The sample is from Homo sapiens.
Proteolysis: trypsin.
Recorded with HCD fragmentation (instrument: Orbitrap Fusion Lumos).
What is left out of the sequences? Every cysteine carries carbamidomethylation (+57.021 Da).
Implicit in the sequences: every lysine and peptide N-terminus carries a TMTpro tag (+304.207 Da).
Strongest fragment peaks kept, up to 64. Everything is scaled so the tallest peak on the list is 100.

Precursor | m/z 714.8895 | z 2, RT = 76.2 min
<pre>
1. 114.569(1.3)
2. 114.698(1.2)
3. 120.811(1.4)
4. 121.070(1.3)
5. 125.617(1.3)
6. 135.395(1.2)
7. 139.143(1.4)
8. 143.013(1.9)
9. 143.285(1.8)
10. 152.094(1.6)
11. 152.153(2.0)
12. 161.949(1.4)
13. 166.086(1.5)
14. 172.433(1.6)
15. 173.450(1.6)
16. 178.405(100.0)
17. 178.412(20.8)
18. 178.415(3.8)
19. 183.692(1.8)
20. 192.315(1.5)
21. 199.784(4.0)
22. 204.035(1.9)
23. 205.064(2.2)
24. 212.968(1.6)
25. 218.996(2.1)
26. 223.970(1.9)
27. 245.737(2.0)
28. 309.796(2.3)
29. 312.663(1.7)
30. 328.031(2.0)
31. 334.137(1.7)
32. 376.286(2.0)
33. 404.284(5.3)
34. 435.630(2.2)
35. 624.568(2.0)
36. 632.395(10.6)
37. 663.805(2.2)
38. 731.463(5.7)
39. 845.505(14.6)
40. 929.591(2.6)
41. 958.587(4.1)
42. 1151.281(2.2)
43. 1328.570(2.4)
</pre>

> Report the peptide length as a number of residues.
It contains 10 residues.

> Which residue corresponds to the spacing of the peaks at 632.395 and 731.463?
A residue mass of 99.068, that of valine (V), matches the observed gap of 99.068.

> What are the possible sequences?
VLDVNLM[+15.9949]GTF (confidence 99%)

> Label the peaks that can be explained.
y1 166.09
a1 376.29
b1 404.28
b3 632.40
b4 731.46
b5 845.51
b6 958.59

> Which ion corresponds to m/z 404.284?
m/z 404.284 is due to b1, that is, the first residue (V), charge 1+.

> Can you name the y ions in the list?
y1.

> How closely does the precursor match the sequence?
The expected m/z is 714.8900, making the error -0.7 ppm.

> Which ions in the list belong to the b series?
b1, b3, b4, b5 and b6.